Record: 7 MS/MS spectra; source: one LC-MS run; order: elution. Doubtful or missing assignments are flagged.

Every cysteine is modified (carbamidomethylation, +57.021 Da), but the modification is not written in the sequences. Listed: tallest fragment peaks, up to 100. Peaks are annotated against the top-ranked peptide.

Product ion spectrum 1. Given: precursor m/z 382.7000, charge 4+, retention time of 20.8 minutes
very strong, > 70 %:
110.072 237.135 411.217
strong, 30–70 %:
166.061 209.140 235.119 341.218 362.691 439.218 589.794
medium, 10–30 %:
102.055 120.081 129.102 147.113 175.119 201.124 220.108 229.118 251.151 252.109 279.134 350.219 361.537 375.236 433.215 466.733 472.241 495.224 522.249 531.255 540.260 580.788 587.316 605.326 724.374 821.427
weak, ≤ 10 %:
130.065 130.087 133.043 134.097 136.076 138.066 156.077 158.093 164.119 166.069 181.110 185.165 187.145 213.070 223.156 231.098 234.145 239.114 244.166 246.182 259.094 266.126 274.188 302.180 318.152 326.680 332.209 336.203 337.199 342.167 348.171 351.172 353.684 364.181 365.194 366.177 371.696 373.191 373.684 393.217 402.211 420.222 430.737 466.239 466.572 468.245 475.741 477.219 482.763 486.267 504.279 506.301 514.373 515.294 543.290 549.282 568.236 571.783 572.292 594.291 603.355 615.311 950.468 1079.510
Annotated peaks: -
Suggested sequence: no peptide assigned

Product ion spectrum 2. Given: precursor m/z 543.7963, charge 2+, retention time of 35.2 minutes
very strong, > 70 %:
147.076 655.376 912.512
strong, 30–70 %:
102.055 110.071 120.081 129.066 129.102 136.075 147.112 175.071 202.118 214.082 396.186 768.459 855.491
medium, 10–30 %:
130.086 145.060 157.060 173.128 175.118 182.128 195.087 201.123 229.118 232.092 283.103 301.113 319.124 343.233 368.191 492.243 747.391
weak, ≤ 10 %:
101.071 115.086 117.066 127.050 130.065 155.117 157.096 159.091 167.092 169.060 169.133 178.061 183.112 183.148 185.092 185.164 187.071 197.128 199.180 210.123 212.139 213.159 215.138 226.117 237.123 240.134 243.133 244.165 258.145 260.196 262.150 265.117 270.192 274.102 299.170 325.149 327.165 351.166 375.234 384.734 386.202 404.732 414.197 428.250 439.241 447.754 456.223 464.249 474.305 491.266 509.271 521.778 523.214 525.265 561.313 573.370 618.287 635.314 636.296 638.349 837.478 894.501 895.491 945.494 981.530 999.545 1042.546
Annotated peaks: 147.112 = y1+ | 260.196 = y2+ | 428.250 = y4+ | 655.376 = y6+ | 768.459 = y7+ | 384.734 = y7++ | 855.491 = y8+ | 912.512 = y9+ | 999.545 = y10+ | 175.071 = b2+ | 232.092 = b3+ | 319.124 = b4+ | 129.102 = y1-H2O+ | 130.086 = y1-NH3+ | 525.265 = y5-NH3+ | 638.349 = y6-NH3+ | 837.478 = y8-H2O+ | 894.501 = y9-H2O+ | 895.491 = y9-NH3+ | 447.754 = y9-H2O++ | 981.530 = y10-H2O+ | 491.266 = y10-H2O++ | 157.060 = b2-H2O+ | 214.082 = b3-H2O+ | 301.113 = b4-H2O+ | 414.197 = b5-H2O+ | 147.076 = a2+ | 117.066 = internal SG-CO | 127.050 = internal SG-H2O | 145.060 = internal SG | 169.060 = internal N(-nh3)A | 173.128 = internal SL-CO | 183.112 = internal SL-H2O | 201.123 = internal SL | 240.134 = internal GSL-H2O | 258.145 = internal GSL | 283.103 = internal NN(-nh3)A | 325.149 = internal LNN(-nh3) | 396.186 = internal LNN(-nh3)A
Suggested sequence: SSGSLLNN(-nh3)AIK
Posterior probability: 65%
Alternatives: SSGSLLN(-nh3)NAIK, probability 5%; something unlisted, probability 30%
The doubt is over which residue is modified.

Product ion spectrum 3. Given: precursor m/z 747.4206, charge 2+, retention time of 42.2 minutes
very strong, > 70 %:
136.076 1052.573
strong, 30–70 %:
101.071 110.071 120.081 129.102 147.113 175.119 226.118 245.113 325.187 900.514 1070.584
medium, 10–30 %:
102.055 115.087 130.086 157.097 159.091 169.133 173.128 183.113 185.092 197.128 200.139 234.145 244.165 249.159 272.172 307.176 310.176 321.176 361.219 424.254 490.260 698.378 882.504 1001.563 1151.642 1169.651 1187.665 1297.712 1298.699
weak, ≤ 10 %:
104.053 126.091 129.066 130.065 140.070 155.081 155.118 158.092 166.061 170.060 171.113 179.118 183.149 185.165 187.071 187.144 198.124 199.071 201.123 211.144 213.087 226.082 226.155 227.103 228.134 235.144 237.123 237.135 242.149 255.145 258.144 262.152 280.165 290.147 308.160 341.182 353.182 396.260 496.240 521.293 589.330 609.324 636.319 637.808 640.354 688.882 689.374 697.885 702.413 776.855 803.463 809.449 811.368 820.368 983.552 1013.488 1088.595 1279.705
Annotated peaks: 175.119 = y1+ | 262.152 = y2+ | 361.219 = y3+ | 490.260 = y4+ | 589.330 = y5+ | 702.413 = y6+ | 803.463 = y7+ | 900.514 = y8+ | 1001.563 = y9+ | 1070.584 = y10+ | 1169.651 = y11+ | 1297.712 = y12+ | 697.885 = y13++ | 197.128 = b2+ | 325.187 = b3+ | 424.254 = b4+ | 158.092 = y1-NH3+ | 882.504 = y8-H2O+ | 983.552 = y9-H2O+ | 1052.573 = y10-H2O+ | 1151.642 = y11-H2O+ | 1279.705 = y12-H2O+ | 640.354 = y12-H2O++ | 688.882 = y13-H2O++ | 689.374 = y13-NH3++ | 179.118 = b2-H2O+ | 307.176 = b3-H2O+ | 308.160 = b3-NH3+ | 169.133 = a2+ | 396.260 = a4+ | 101.071 = imm. Q | 102.055 = imm. E
Suggested sequence: VPQVS(-h2o)TPTLVEVSR
Posterior probability: 70%
Alternatives: VPQVST(-h2o)PTLVEVSR, probability 20%
The doubt is over which residue is modified.

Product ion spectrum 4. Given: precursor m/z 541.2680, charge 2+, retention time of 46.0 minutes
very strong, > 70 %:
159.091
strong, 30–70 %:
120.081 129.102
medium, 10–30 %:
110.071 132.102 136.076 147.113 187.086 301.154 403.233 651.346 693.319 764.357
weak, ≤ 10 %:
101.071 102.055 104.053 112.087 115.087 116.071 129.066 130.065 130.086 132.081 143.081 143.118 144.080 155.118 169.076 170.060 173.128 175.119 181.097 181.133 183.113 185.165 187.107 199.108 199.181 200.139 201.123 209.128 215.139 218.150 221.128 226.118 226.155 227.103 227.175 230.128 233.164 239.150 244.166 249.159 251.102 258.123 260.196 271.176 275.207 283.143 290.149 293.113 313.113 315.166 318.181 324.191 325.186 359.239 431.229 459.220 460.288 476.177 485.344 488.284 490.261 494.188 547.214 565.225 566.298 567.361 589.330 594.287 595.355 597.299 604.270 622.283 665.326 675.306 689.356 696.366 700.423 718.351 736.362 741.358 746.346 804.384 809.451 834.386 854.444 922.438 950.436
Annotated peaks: 132.102 = y1+ | 318.181 = y2+ | 200.139 = b2+ | 315.166 = b3+ | 459.220 = b5+ | 622.283 = b6+ | 693.319 = b7+ | 764.357 = b8+ | 950.436 = b9+ | 183.113 = b2-NH3+ | 604.270 = b6-H2O+ | 675.306 = b7-H2O+ | 746.346 = b8-H2O+ | 594.287 = a6+ | 665.326 = a7+ | 736.362 = a8+ | 922.438 = a9+ | 136.076 = imm. Y | 159.091 = imm. W
Suggested sequence: KADGSYAAWL
Posterior probability: 99%
Modified residues: none; Formula: C50H72N12O15; Calculated monoisotopic mass: 1080.5240 Da; Cleavages seen: 7 of 9; Cleavage: one end was not made by the enzyme; Order not fixed by the main ion series: K1-A2, G4-S5

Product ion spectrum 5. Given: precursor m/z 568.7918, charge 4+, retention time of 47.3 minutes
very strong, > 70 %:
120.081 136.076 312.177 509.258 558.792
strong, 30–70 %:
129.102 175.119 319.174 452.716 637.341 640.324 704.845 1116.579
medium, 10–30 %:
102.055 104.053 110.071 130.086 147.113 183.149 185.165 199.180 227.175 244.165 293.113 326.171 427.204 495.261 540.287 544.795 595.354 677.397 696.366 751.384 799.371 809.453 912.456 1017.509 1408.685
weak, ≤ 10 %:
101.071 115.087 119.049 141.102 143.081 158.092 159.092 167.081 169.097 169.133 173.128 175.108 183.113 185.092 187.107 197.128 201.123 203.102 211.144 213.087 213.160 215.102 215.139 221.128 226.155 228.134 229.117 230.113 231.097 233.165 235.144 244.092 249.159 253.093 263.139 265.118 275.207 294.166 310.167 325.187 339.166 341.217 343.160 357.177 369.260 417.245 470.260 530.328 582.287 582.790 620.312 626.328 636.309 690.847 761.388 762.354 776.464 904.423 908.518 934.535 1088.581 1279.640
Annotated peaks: 175.119 = y1+ | 312.177 = y2+ | 427.204 = y3+ | 540.287 = y4+ | 637.341 = y5+ | 319.174 = y5++ | 751.384 = y6+ | 904.423 = b8+ | 452.716 = b8++ | 1017.509 = b9+ | 509.258 = b9++ | 1116.579 = b10+ | 558.792 = b10++ | 1279.640 = b11+ | 640.324 = b11++ | 1408.685 = b12+ | 704.845 = b12++ | 761.388 = b13++ | 158.092 = y1-NH3+ | 294.166 = y2-H2O+ | 620.312 = y5-NH3+ | 310.167 = y5-H2O++ | 102.055 = a1+ | 230.113 = a3+ | 1088.581 = a10+ | 183.149 = internal PL-CO | 185.165 = internal LV-CO | 201.123 = internal LD-CO | 211.144 = internal PL | 213.160 = internal LV | 228.134 = internal LN | 229.117 = internal LD | 235.144 = internal VY-CO | 253.093 = internal DH | 263.139 = internal VY | 265.118 = internal YE-CO | 293.113 = internal YE | 325.187 = internal LNP | 326.171 = internal PLD | 339.166 = internal ELN-H2O | 357.177 = internal ELN | 110.071 = imm. H | 136.076 = imm. Y
Suggested sequence: EGAIHREE(-h2o)LVYELNPLDHR
Posterior probability: 30%
Alternatives: E(-h2o)GAIHREELVYELNPLDHR, probability 30%; EGAIHRE(-h2o)ELVYELNPLDHR, probability 30%; something unlisted, probability 10%
The doubt is over which residue is modified.

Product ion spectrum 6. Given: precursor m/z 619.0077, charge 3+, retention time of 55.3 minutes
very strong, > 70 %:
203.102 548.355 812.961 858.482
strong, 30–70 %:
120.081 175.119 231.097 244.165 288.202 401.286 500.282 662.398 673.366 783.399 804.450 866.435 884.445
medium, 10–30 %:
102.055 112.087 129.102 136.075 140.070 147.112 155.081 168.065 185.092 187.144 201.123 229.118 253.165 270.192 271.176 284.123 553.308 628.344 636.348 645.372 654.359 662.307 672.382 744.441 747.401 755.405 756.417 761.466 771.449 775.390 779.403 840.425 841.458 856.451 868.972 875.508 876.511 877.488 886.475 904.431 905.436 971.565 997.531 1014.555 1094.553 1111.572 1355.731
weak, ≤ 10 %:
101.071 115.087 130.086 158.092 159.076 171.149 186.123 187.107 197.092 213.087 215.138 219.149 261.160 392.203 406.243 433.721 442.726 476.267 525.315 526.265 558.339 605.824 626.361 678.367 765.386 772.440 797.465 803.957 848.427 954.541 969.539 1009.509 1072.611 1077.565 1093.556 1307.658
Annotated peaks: 175.119 = y1+ | 288.202 = y2+ | 401.286 = y3+ | 548.355 = y4+ | 645.372 = y5+ | 744.441 = y6+ | 858.482 = y7+ | 971.565 = y8+ | 1072.611 = y9+ | 1355.731 = y12+ | 678.367 = y12++ | 756.417 = y13++ | 812.961 = y14++ | 877.488 = y15++ | 231.097 = b2+ | 500.282 = b4+ | 654.359 = b6+ | 783.399 = b7+ | 392.203 = b7++ | 884.445 = b8+ | 442.726 = b8++ | 997.531 = b9+ | 1111.572 = b10+ | 605.824 = b11++ | 1307.658 = b12+ | 158.092 = y1-NH3+ | 270.192 = y2-H2O+ | 271.176 = y2-NH3+ | 628.344 = y5-NH3+ | 841.458 = y7-NH3+ | 954.541 = y8-NH3+ | 803.957 = y14-H2O++ | 804.450 = y14-NH3++ | 868.972 = y15-NH3++ | 213.087 = b2-H2O+ | 636.348 = b6-H2O+ | 765.386 = b7-H2O+ | 866.435 = b8-H2O+ | 433.721 = b8-H2O++ | 1093.556 = b10-H2O+ | 1094.553 = b10-NH3+ | 203.102 = a2+ | 626.361 = a6+ | 755.405 = a7+ | 856.451 = a8+ | 969.539 = a9+ | 155.081 = internal PG | 187.144 = internal TL-CO | 197.092 = internal VN(-nh3) | 215.138 = internal TL | 261.160 = internal FL | 284.123 = internal PGE | 102.055 = imm. E | 112.087 = imm. R-NH3 | 120.081 = imm. F
Suggested sequence: TELRPGETLNVN(-nh3)FLLR
Posterior probability: 40%
Alternatives: TELRPGETLN(-nh3)VNFLLR, probability 30%; something unlisted, probability 30%
The doubt is over which residue is modified.

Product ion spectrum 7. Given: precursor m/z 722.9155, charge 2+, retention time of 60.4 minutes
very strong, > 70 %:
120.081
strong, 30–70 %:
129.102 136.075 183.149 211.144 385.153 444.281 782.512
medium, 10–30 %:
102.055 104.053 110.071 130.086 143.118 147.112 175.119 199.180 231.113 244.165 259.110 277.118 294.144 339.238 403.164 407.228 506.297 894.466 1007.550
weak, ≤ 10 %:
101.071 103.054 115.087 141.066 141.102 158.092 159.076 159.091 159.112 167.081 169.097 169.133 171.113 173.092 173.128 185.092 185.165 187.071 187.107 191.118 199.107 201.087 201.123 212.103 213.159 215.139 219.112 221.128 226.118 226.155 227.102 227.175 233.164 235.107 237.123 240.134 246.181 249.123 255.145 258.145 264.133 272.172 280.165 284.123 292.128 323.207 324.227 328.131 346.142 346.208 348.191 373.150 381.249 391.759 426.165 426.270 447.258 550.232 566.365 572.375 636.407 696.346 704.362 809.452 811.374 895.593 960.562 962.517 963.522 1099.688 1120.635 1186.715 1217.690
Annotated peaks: 147.112 = y1+ | 246.181 = y2+ | 444.281 = y4+ | 572.375 = y5+ | 782.512 = y7+ | 391.759 = y7++ | 895.593 = y8+ | 1099.688 = y10+ | 1186.715 = y11+ | 259.110 = b2+ | 346.142 = b3+ | 403.164 = b4+ | 550.232 = b5+ | 129.102 = y1-H2O+ | 130.086 = y1-NH3+ | 426.270 = y4-H2O+ | 328.131 = b3-H2O+ | 385.153 = b4-H2O+ | 231.113 = a2+ | 292.128 = internal SGF | 324.227 = internal IPL | 339.238 = internal PLK | 636.407 = internal PLKPTV | 104.053 = imm. M | 120.081 = imm. F
Suggested sequence: (fo)-MVSGFIPLKPTVK
Posterior probability: 90%
Modified residues: formylation on the N-terminus; Formula: C68H113N15O17S; Calculated monoisotopic mass: 1443.8160 Da; Cleavages seen: 9 of 12; Order not fixed by the main ion series: M1-V2, P7-L8, P10-T11

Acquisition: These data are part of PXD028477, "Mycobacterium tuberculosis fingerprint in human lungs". Organisms in this study: Homo sapiens and Mycobacterium tuberculosis H37Rv. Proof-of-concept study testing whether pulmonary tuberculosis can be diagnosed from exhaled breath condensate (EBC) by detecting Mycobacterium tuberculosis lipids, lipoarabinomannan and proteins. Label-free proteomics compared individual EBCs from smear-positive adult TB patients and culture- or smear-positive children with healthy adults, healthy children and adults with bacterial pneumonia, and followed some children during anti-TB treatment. Sample details: material: exhaled breath condensate; extract: total protein, trypsin digest. The proteins were cleaved with trypsin. The instrument used was Q Exactive HF-X.